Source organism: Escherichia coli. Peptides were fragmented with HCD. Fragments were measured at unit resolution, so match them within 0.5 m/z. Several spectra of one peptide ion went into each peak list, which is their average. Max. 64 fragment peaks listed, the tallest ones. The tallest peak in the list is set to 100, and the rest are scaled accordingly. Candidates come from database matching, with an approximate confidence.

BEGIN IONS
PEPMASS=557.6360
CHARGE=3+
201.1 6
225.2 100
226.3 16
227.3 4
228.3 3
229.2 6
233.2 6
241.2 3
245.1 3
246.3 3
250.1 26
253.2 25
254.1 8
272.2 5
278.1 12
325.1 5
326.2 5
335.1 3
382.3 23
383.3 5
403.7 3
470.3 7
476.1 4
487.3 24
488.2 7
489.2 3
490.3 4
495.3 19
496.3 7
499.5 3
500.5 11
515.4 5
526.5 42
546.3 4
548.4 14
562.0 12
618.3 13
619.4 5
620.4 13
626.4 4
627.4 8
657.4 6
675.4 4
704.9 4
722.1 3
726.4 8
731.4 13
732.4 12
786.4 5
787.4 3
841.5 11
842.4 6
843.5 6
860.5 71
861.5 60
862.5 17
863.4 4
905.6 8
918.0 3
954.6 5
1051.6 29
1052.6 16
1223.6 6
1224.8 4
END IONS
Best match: NYGITAPIDVHLMVK 99%
Modified residues: none
Chemical formula: C76H123N19O21S
Matched intensity: 27%
Bonds covered: 11 of 14
Protein match: Ribulose-phosphate 3-epimerase (rpe, P0AG07)
Species: Escherichia coli
Explained peaks:
246.3: y2
490.3: y4
627.4: y5
726.4: y6
841.5: y7
954.6: y8
1051.6: y9
526.5: y9++
562.0: y10++
1223.6: y11
278.1: b2
335.1: b3
620.4: b6
229.2: y2-NH3
250.1: a2
842.4: y7 isotope
1052.6: y9 isotope
1224.8: y11 isotope